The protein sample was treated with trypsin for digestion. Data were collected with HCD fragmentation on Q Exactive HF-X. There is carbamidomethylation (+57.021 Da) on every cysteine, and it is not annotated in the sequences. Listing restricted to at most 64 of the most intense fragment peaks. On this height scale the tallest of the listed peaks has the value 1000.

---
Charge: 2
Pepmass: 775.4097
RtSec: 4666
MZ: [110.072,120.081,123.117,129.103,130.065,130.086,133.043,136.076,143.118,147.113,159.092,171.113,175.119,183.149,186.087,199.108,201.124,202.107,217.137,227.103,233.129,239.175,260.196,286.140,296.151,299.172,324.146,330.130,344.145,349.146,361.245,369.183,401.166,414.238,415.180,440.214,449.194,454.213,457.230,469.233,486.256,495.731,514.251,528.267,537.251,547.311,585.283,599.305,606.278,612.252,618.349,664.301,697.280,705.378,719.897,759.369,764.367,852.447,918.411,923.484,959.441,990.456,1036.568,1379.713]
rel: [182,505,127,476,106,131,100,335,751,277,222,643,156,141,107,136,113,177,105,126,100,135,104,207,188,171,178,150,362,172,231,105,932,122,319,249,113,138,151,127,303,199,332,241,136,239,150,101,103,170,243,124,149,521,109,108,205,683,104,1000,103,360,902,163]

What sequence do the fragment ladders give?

Since the precursor at m/z 775.4097 has charge 2+, its neutral mass is 1548.805 Da.

The y ions, taken from the C-terminus, build up from water plus a proton (19.018):
y1 147.113: +128.095 = K
y2 260.196: +113.083 = L/I
y3 361.245: +101.049 = T
y 547.311: +186.066 = perhaps W, or A + D, or E + G (order unknown)
y 618.349: +71.038 = A
y 705.378: +87.029 = S
y 852.447: +147.069 = F
y 923.484: +71.037 = A
y 1036.568: +113.084 = L/I
y 1379.713: +343.145 = a gap (residues unknown)
How far from the last y ion to MH+? 170.10 = perhaps A + V, or G + L/I (order unknown)

b series | from N-terminus | start H+ (1.007):
b2 171.113: +170.106 = perhaps A + V, or G + L/I (order unknown)
b3 286.140: +115.027 = D
b4 401.166: +115.026 = D
b5 514.251: +113.085 = L/I

That gives [170.106]DDLLAFSA[186.066]TLK; these steps do not settle the rest. Mass does not tell L from I, so L stands for either.

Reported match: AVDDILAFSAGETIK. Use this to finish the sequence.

170.106 Da is AV, whose residues add up to 170.106.
186.066 Da is GE, whose residues add up to 186.064.
The peptide's calculated mass is 1548.804 Da.

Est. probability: 99%
Annotated peaks:
y1: 147.113
y2: 260.196
y3: 361.245
y5: 547.311
y6: 618.349
y7: 705.378
y8: 852.447
y9: 923.484
y10: 1036.568
y13: 1379.713
b2: 171.113
b3: 286.140
b4: 401.166
b5: 514.251
y1-H2O: 129.103
y1-NH3: 130.086
a2: 143.118
a5: 486.256
int(VDD): 330.130
int(DDI): 344.145
int(DDIL): 457.230
imm F: 120.081